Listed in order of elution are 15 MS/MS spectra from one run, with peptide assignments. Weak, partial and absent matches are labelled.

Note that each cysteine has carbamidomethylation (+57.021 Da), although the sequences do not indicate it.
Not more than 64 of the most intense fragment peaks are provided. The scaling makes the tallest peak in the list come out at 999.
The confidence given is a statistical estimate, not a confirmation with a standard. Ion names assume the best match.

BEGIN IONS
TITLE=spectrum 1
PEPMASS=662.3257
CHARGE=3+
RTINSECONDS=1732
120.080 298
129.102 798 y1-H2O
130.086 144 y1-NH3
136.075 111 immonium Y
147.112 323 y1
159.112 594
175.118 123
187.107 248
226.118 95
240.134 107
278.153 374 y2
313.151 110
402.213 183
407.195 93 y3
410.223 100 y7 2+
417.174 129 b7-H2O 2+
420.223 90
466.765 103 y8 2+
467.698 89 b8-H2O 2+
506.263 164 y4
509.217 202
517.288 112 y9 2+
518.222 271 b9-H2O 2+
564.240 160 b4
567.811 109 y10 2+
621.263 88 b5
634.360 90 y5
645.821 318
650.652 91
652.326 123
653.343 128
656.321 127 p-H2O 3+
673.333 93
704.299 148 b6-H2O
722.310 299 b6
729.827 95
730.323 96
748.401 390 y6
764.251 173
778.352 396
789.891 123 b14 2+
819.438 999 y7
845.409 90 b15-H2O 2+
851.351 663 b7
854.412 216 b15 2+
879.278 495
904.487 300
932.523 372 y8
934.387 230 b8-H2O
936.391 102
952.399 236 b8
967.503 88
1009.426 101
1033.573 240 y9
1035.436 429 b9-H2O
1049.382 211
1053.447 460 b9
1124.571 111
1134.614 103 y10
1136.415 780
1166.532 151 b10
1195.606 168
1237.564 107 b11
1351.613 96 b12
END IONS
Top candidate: ERYDGTETTIANKVEMK (prob. 99%)
Chemical formula: C83H137N23O31S | Monoisotopic mass: 1983.9572 Da | Order not fixed by the main ion series: E1-D4

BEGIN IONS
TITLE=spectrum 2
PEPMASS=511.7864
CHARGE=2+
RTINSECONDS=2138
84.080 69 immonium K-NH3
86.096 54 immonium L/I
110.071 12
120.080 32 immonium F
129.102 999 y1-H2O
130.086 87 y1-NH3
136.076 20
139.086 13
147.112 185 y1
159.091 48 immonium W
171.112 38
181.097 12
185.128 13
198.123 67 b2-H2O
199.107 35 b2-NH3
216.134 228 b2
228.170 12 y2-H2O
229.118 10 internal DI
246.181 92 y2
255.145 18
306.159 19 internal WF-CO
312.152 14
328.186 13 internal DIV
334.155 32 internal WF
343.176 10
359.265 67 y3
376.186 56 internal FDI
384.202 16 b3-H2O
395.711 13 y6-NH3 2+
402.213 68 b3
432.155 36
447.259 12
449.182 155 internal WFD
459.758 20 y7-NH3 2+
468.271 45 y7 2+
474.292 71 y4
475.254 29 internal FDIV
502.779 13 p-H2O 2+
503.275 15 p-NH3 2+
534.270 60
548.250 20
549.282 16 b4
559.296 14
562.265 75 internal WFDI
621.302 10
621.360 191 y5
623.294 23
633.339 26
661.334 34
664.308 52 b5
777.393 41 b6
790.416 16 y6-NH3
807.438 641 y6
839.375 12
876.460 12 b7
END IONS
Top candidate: SKWFDIVK (prob. 99%)
Chemical formula: C50H75N11O12 | Monoisotopic mass: 1021.5597 Da | Order not fixed by the main ion series: none

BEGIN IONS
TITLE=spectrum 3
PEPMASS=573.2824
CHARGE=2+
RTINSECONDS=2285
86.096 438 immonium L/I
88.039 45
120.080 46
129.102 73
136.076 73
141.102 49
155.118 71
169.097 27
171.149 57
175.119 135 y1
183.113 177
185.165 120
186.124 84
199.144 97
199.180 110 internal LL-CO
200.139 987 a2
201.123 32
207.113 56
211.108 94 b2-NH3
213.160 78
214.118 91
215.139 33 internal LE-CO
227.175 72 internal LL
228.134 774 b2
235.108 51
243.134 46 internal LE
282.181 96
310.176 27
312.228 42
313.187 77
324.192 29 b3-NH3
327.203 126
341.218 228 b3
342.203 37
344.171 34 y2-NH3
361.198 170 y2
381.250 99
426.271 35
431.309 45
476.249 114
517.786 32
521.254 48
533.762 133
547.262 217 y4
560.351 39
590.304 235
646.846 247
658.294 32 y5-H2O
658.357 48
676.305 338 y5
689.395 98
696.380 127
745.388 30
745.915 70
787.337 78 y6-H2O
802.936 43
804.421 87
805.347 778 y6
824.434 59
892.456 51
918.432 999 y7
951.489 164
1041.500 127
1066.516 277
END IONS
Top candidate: NLLEEGEWR (prob. 99%)
Chemical formula: C50H76N14O17 | Monoisotopic mass: 1144.5513 Da | Order not fixed by the main ion series: N1-L2, G6-E7
Probably mixed in: INVVILDFDEEKKR [z=3] - 327.203 b3 | 426.271 b4 | 431.309 y3 | 560.351 y4 | 689.395 y5 | 804.421 y6 | 951.489 y7 | 1066.516 y8

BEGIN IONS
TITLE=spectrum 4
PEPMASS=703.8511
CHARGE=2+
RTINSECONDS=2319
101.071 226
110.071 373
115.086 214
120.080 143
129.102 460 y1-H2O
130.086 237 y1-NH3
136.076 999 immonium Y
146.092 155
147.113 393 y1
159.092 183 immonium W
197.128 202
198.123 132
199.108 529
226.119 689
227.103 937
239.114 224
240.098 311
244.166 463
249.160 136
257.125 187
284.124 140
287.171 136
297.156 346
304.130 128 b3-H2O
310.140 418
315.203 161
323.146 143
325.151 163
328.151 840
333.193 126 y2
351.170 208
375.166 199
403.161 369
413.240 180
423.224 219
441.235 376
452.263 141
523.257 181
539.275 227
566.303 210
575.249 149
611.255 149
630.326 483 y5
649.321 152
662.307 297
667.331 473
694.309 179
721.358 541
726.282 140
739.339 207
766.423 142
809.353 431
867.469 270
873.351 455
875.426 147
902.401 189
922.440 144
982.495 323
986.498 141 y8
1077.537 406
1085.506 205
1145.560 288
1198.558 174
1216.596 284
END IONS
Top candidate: YGTVENIPAEWK (prob. 90%)
Chemical formula: C65H95N15O20 | Monoisotopic mass: 1405.6878 Da | Order not fixed by the main ion series: Y1-V4, E5-I7, P8-E10

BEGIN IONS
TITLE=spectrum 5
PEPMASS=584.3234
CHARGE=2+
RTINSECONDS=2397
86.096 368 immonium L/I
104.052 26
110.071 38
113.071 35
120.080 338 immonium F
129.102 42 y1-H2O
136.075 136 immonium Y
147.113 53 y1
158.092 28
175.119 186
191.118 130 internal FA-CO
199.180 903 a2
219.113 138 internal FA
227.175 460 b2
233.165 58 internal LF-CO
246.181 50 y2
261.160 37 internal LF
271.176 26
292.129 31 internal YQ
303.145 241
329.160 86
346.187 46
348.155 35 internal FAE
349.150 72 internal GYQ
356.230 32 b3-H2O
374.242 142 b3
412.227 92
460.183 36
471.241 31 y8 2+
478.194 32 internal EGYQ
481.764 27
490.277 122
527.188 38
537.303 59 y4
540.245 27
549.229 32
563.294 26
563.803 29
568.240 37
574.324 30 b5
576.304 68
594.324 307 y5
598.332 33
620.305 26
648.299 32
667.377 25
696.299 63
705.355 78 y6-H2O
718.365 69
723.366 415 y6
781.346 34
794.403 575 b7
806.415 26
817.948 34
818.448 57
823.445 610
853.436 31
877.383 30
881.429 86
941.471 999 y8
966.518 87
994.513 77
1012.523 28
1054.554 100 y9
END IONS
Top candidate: LLFAEGYQVK (prob. 99%)
Chemical formula: C56H86N12O15 | Monoisotopic mass: 1166.6336 Da | Order not fixed by the main ion series: none

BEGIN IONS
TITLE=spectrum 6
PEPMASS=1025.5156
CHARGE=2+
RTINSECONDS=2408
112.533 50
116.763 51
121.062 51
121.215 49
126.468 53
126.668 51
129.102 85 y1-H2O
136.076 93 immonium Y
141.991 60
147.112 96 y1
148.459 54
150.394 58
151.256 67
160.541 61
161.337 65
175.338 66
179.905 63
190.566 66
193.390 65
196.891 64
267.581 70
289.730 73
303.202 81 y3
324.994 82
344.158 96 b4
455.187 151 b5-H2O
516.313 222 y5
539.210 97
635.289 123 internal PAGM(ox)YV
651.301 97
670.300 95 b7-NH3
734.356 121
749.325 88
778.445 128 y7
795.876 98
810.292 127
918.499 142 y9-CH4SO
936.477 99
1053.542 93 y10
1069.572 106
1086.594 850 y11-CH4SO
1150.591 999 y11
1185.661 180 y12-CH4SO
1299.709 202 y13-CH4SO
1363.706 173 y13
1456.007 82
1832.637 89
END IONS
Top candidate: AGNTETINVPAGM(ox)YVVNGVK (prob. 90%)
Chemical formula: C88H144N24O30S | Monoisotopic mass: 2049.0201 Da | Order not fixed by the main ion series: A1-T4, E5-I7, N8-V9, A11-M13, Y14-V15, V16-N17, G18-V19

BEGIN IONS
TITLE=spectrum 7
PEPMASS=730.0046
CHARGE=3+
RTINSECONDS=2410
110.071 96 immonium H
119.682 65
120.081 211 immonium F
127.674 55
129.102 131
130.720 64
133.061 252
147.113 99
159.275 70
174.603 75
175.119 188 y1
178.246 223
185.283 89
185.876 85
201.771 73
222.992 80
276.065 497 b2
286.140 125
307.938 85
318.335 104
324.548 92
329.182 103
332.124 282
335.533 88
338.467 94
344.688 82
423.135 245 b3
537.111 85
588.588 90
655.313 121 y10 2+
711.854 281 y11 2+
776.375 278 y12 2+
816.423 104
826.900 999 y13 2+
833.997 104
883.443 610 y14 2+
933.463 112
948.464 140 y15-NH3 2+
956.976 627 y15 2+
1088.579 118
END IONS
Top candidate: DCFITELNELCRPNNHR (prob. 90%)
Chemical formula: C90H142N30O30S2 | Monoisotopic mass: 2186.9950 Da | Order not fixed by the main ion series: D1-C2, N8-H16

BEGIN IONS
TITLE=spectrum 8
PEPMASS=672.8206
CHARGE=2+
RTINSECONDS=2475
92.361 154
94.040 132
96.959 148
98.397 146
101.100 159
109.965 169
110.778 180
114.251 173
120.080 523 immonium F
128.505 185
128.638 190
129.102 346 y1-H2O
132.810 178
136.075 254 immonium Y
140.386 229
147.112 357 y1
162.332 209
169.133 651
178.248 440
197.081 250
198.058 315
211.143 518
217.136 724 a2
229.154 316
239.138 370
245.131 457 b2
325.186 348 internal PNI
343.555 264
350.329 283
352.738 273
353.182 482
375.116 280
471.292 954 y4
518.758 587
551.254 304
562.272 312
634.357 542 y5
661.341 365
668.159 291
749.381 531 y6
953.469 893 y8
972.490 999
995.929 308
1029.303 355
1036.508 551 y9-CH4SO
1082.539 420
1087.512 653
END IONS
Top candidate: LMM(ox)GFDYPNIK (prob. 99%)
Chemical formula: C61H93N13O17S2 | Monoisotopic mass: 1343.6254 Da | Order not fixed by the main ion series: L1-M2, G4-F5, P8-I10

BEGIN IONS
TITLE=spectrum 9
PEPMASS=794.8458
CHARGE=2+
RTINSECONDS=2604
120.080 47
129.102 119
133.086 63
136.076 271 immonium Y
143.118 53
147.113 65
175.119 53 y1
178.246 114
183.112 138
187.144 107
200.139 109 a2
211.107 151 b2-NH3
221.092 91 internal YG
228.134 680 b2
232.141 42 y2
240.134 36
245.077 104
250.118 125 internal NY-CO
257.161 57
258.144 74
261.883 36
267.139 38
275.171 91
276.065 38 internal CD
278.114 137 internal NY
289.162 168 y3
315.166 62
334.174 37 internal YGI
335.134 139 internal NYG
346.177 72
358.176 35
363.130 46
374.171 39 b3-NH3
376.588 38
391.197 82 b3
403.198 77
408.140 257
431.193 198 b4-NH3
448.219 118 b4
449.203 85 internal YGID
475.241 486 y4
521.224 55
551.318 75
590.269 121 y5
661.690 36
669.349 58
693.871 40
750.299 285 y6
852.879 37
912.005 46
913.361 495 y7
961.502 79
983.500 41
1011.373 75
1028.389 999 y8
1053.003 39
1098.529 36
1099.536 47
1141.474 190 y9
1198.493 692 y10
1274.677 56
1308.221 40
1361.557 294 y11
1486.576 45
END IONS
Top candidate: LNYGIDYCDWGGR (prob. 99%)
Chemical formula: C70H97N19O22S | Monoisotopic mass: 1587.6776 Da | Order not fixed by the main ion series: L1-N2

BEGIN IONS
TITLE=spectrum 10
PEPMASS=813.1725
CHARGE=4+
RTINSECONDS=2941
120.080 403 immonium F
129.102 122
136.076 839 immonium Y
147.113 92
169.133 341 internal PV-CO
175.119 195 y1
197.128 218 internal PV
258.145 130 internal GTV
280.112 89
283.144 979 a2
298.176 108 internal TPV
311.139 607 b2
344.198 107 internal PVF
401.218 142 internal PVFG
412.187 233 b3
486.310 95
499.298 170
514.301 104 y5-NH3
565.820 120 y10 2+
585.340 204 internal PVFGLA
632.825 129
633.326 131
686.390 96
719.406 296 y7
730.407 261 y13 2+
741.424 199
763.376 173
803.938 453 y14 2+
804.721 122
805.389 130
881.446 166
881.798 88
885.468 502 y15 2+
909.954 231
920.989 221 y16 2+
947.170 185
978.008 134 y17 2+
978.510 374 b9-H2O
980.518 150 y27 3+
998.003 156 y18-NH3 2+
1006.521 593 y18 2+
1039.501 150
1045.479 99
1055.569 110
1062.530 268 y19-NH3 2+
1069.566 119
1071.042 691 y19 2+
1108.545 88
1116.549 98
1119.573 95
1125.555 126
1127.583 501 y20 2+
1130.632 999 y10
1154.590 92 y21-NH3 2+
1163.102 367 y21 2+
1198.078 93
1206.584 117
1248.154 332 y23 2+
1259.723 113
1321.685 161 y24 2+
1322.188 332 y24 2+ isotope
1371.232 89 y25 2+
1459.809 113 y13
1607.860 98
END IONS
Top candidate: YFTPVFGLAIEGNAYFSNKPWKSTGTVVR (prob. 99%)
Chemical formula: C154H225N37O41 | Monoisotopic mass: 3248.6659 Da | Order not fixed by the main ion series: Y1-F2, G7-L8, S17-K19, P20-K22, S23-V28

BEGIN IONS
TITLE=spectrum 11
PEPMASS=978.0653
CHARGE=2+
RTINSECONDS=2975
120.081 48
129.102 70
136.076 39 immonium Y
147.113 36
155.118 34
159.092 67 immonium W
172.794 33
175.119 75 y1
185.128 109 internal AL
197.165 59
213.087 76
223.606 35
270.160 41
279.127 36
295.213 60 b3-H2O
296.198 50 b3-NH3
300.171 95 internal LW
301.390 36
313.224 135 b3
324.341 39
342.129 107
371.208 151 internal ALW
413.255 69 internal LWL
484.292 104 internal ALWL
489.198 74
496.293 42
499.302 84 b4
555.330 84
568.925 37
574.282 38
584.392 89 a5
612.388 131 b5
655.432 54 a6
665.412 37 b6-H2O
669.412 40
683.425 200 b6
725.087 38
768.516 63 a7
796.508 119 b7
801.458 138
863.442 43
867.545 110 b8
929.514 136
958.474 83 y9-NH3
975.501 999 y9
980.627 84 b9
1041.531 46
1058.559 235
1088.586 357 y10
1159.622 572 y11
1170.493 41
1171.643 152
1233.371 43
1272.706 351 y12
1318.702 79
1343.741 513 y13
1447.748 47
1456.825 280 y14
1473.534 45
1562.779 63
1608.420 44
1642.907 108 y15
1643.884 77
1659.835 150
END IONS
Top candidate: KALWLAIALPGAGQIYNR (prob. 90%)
Chemical formula: C92H147N25O22 | Monoisotopic mass: 1954.1153 Da | Order not fixed by the main ion series: K1-L3, P10-N17

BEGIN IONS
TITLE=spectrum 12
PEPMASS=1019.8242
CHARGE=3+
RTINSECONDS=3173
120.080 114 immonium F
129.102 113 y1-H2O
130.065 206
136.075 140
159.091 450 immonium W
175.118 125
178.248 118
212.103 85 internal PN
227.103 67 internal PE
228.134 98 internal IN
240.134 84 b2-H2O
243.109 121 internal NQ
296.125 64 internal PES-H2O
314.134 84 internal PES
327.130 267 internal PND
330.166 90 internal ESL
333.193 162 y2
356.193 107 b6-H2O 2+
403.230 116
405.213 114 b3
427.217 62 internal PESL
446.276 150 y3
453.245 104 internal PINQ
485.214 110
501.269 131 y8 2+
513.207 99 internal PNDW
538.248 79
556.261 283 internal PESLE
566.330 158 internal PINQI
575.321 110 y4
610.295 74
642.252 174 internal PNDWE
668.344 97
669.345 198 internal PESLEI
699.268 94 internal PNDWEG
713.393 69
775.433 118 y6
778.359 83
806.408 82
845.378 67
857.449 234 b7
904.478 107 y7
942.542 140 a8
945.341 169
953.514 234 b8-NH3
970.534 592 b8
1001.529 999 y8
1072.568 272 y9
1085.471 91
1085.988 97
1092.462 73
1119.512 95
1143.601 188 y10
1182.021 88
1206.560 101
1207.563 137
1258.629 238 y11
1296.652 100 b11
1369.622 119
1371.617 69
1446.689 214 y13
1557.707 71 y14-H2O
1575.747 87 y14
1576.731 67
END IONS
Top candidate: KEFPINQIPNDWEGMDAAPESLEIWK (prob. 99%)
Chemical formula: C139H205N33O43S | Monoisotopic mass: 3056.4590 Da | Protein match: Phosphoglycerate kinase (pgk, A0A2M8TUH1) | Order not fixed by the main ion series: K1-F3, P4-Q7, P9-D11, G14-M15, S21-L22, W25-K26

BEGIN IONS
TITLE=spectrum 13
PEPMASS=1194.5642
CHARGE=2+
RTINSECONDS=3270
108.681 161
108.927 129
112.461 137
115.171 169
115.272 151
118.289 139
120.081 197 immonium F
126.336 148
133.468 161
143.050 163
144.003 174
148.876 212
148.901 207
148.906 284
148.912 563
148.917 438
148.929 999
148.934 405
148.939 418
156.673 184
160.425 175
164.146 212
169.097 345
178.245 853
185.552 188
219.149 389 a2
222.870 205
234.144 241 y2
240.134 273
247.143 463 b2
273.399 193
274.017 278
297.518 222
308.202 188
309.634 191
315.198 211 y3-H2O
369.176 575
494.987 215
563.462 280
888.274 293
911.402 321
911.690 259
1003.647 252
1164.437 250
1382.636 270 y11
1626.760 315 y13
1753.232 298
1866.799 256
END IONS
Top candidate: VFFPAAEPFGEYM(ox)YNYLVSK (prob. 60%); other (prob. 40%)

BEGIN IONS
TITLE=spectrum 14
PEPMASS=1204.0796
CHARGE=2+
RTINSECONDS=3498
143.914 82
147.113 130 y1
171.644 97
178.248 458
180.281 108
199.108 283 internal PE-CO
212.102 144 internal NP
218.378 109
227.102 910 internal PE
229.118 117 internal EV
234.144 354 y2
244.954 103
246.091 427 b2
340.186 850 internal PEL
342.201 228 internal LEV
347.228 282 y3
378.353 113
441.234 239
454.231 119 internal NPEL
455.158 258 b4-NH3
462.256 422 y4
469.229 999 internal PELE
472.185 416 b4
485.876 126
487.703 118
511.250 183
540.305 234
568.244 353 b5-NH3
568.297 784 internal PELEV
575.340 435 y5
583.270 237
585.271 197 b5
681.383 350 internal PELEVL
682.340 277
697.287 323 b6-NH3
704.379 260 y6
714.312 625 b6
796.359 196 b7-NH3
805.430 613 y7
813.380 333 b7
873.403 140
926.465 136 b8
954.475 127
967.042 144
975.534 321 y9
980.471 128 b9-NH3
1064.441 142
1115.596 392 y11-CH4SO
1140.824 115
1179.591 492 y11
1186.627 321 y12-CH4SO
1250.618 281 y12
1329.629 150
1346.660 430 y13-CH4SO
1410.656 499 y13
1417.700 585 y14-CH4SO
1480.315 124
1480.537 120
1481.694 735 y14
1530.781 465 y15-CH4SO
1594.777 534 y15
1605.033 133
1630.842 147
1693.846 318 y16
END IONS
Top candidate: MNPELEVLACAGM(ox)GLTELDLSK (prob. 99%)
Chemical formula: C101H171N25O36S3 | Monoisotopic mass: 2406.1481 Da | Order not fixed by the main ion series: M1-N2, P3-E4, G12-M13, G14-L15

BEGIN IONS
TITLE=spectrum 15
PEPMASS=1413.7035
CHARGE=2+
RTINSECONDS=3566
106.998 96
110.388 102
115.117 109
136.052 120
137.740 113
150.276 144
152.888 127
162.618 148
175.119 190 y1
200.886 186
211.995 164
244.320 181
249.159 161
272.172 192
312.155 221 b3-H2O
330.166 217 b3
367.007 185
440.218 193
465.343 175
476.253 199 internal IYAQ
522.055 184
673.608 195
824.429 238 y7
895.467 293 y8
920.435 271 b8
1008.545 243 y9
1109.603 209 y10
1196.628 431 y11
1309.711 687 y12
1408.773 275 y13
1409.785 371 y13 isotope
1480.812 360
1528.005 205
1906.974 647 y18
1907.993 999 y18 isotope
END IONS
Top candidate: LESIYAQDPSNEAVLSTLASTYNALR (prob. 90%)
Chemical formula: C123H196N32O44 | Monoisotopic mass: 2825.4083 Da | Order not fixed by the main ion series: L1-S3, I4-D8, P9-A13, S20-L25

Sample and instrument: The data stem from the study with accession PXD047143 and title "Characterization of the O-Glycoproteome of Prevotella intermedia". The sample derives from Prevotella intermedia ATCC 25611 = DSM 20706. Prevotella intermedia was fractionated into membrane, soluble, detergent-extracted inner membrane and outer membrane vesicle samples to characterise its O-glycoproteome. Some membrane and vesicle samples were partially deglycosylated with trifluoromethanesulfonic acid. Proteins were separated by SDS-PAGE into 12 gel segments, digested and analysed by LC-MS/MS. Sample conditions: strain: ATCC 25611. Protease used: trypsin. Instrument used: Orbitrap Fusion Lumos.